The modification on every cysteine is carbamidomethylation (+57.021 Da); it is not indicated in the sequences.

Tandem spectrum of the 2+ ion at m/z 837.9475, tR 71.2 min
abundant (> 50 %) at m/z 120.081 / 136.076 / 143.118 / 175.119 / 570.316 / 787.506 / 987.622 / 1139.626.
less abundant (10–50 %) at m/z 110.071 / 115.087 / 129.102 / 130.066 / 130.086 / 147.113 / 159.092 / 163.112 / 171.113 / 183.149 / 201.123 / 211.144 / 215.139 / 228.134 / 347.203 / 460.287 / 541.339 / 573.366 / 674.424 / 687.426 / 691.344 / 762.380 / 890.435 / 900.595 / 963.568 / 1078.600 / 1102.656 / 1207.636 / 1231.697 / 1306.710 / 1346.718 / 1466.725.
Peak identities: 143.12 a2, 171.11 b2, 175.12 y1, 201.12 int(SI), 215.14 int(LT), 228.13 b3, 347.20 y3, 460.29 y4, 573.37 y5, 674.42 y6, 787.51 y7, 900.60 y8, 987.62 y9, 1102.66 y10, 1231.70 y11, 1346.72 y12
Potential peptides: {"GLGTDEDSILTLLTAR": "almost certain, 99%"}
Modifications: none | Calculated monoisotopic mass: 1673.8836 Da | Precursor mass error: -1.9 ppm | Bond coverage: 13 of 15 | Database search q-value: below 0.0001 | Organism: Oryctolagus cuniculus | Observed mass: 1673.880 Da | Residues the ladder does not order: G1-L2, T14-A15
Another precursor seems to contribute: LPCVEDYLSVVLNR (2+, m/z 838.94): 211.14 b2, 963.57 y8, 1207.64 y10, 1306.71 y11, 1466.73 y12

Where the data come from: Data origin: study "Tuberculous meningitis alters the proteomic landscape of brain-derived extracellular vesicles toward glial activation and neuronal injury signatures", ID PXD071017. The sample originates from Oryctolagus cuniculus. Experimental condition: material: brain-derived extracellular vesicles. Protease for the digest: trypsin. What were the spectra measured on? Orbitrap Exploris 240.